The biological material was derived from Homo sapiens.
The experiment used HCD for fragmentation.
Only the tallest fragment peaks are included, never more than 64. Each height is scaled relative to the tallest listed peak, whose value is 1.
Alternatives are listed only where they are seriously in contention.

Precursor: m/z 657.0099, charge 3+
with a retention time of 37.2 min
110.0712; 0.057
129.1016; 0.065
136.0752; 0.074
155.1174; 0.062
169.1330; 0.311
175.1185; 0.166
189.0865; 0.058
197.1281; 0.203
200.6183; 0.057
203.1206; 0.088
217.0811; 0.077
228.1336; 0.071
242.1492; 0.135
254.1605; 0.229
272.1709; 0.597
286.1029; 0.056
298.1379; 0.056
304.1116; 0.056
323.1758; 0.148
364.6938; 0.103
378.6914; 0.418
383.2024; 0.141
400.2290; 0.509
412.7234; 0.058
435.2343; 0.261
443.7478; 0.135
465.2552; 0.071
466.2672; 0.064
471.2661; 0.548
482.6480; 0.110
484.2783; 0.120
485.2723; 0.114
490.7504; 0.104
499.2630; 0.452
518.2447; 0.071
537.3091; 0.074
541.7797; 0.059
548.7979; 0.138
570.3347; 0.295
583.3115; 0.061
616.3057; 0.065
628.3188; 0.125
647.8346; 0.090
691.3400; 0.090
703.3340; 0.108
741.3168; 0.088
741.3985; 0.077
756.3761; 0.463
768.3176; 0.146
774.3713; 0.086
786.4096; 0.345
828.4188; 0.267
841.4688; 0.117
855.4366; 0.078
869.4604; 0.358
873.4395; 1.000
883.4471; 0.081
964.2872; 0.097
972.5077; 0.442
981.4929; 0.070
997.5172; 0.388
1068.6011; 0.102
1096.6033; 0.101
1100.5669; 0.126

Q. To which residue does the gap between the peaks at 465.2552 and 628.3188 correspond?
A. Peak-to-peak difference 163.0636; matches tyrosine (Y), residue mass 163.0633.

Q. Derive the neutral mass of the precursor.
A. A neutral mass of 1968.008 Da follows from (m/z − 1.00728) × 3.

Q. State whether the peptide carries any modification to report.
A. None to report.

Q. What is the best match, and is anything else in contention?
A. PRPNYQLQVSESVAPGAR (near certain, 99%)

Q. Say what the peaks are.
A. imm(Y) at 136.0752, y1 at 175.1185, int(SE-CO) at 189.0865, y4^2+ at 200.6183, int(SE) at 217.0811, int(QV) at 228.1336, int(QL) at 242.1492, b2 at 254.1605, int(SES-H2O) at 286.1029, int(SES) at 304.1116, b6^2+ at 378.6914, y4-NH3 at 383.2024, y4 at 400.2290, b7^2+ at 435.2343, b4 at 465.2552, y5 at 471.2661, b8-NH3^2+ at 490.7504, b8^2+ at 499.2630, y11-H2O^2+ at 541.7797, b9^2+ at 548.7979, y6 at 570.3347, b10-H2O^2+ at 583.3115, int(PNYQL) at 616.3057, b5 at 628.3188, b11-H2O^2+ at 647.8346, b12-H2O^2+ at 691.3400, b6 at 756.3761, y8 at 786.4096, a7 at 841.4688, y9-H2O at 855.4366, b7 at 869.4604, y9 at 873.4395, y10 at 972.5077, b8 at 997.5172, y11 at 1100.5669